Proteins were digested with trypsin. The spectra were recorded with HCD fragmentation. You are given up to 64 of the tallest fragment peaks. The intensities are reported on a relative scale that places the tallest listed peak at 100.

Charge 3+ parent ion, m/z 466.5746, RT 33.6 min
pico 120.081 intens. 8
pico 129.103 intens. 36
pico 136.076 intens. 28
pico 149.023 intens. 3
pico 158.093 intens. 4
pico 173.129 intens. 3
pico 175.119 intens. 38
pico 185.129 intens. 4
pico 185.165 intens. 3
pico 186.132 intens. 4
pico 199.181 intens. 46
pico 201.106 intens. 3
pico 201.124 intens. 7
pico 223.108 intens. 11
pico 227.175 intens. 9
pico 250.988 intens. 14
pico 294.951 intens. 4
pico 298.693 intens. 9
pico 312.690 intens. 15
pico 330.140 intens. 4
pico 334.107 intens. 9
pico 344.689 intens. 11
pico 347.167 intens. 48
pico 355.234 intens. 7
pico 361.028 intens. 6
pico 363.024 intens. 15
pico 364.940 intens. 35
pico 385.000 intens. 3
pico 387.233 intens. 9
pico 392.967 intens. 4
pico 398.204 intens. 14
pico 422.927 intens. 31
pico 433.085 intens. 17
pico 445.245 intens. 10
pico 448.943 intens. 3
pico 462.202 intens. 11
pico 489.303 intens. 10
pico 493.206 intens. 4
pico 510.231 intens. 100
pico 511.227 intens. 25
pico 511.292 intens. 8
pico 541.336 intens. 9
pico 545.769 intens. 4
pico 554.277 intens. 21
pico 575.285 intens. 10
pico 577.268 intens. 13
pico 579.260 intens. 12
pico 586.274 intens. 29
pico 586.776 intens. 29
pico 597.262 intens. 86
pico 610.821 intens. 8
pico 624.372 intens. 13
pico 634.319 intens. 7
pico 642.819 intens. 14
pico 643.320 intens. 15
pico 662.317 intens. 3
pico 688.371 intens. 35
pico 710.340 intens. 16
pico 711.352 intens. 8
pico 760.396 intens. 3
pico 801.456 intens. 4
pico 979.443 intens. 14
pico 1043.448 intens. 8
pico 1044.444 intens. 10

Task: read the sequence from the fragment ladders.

Since the precursor at m/z 466.5746 has charge 3+, its neutral mass is 1396.702 Da.

The y ladder begins at 19.018 (water plus a proton) and is read from the C-terminus:
y1 175.119: +156.101 = R
y3 347.167: +172.048 = a gap consistent with D + G
y4 510.231: +163.064 = Y
y5 597.262: +87.031 = S
y 1043.448: +446.186 = a gap, left open
Gap between the last y ion and the whole peptide (MH+): 354.26 = a gap, left open

Take a proton (1.007) as the start and read the b series from the N-terminus:
b2 227.175: +226.168 = a mass that would fit L/I + L/I
b 541.336: +314.161 = a gap consistent with K + W
b 688.371: +147.035 = M(+15.99)
b 801.456: +113.085 = L/I

Given the precursor mass, the b ion at 227.175 and the y ion at 1043.448 break bonds that are 128.09 apart: K
Given the precursor mass, the b ion at 541.336 and the y ion at 1043.448 break bonds that are 186.07 apart: a gap consistent with W, or A + D, or E + G

From these steps alone: <gap 226.168>K<gap 186.07>M(ox)LSY<gap 172.048>R. L = Leu or Ile.

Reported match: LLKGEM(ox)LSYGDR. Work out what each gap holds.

LL weighs 226.168, for the gap of 226.168.
GE weighs 186.064, for the gap of 186.07.
GD weighs 172.048, for the gap of 172.048.
Total: 1396.702 Da calculated, 1396.702 Da from the precursor.

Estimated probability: 99%
Fragment annotation:
m/z 136.08: Imm-Y
m/z 158.09: y1-NH3
m/z 173.13: internal LS-CO
m/z 175.12: y1
m/z 199.18: a2
m/z 201.12: internal LS
m/z 227.18: b2
m/z 330.14: y3-NH3
m/z 334.11: internal GEM(ox)
m/z 344.69: b6++
m/z 347.17: y3
m/z 445.25: parent-CH4SO+++
m/z 462.20: internal KGEM(ox)
m/z 493.21: y4-NH3
m/z 510.23: y4
m/z 541.34: b5
m/z 554.28: y10-CH4SO++
m/z 577.27: y10-H2O++
m/z 586.27: y10++
m/z 586.78: y10++ isotope
m/z 597.26: y5
m/z 610.82: y11-CH4SO++
m/z 624.37: b6-CH4SO
m/z 642.82: y11++
m/z 643.32: y11++ isotope
m/z 688.37: b6
m/z 801.46: b7
m/z 979.44: y9-CH4SO
m/z 1043.45: y9
m/z 1044.44: y9 isotope